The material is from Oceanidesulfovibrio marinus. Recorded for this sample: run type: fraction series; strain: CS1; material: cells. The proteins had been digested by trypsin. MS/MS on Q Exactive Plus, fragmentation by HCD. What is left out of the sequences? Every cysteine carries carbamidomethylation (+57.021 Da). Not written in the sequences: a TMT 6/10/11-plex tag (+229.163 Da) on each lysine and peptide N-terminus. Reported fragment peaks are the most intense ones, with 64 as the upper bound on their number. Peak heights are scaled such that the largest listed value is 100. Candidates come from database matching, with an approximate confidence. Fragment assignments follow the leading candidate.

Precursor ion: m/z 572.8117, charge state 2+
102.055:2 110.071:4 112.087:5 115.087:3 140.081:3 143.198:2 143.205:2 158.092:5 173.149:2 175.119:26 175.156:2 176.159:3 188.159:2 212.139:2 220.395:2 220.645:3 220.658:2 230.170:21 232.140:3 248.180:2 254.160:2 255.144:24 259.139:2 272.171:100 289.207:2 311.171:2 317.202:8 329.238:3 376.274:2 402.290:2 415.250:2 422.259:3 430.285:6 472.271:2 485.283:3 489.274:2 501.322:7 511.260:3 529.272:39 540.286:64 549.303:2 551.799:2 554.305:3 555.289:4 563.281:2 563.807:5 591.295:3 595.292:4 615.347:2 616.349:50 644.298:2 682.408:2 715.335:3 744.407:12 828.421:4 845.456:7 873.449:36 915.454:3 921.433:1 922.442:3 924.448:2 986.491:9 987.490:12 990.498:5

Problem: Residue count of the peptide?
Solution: It has 8 residues.

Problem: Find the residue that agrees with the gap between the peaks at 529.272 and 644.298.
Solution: The difference is 115.026, which corresponds to aspartate (D), residue mass 115.027.

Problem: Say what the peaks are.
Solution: 102.055 (immonium E), 112.087 (immonium R-NH3), 158.092 (y1-NH3+), 175.119 (y1+), 230.170 (tag ion), 254.160 (y2-H2O+), 255.144 (y2-NH3+), 272.171 (y2+), 289.207 (a1+), 317.202 (b1+), 402.290 (a2+), 430.285 (b2+), 501.322 (b3+), 511.260 (y4-H2O+), 529.272 (y4+), 563.807 (precursor-H2O++), 616.349 (b4+), 644.298 (y5+), 715.335 (y6+), 744.407 (b5+), 828.421 (y7+), 845.456 (a6+), 873.449 (b6+)

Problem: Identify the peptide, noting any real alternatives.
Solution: SLADQEPR
ID confidence: almost certain, 99%

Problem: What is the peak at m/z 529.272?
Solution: Peak at m/z 529.272, assigned y4+: the last 4 residues (QEPR), charge 1+.

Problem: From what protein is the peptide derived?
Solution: Polysaccharide biosynthesis tyrosine autokinase (E8L03_20185, A0ABX6NK86), residues 532 to 539.

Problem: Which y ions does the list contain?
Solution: y1, y2, y4, y5, y6 and y7.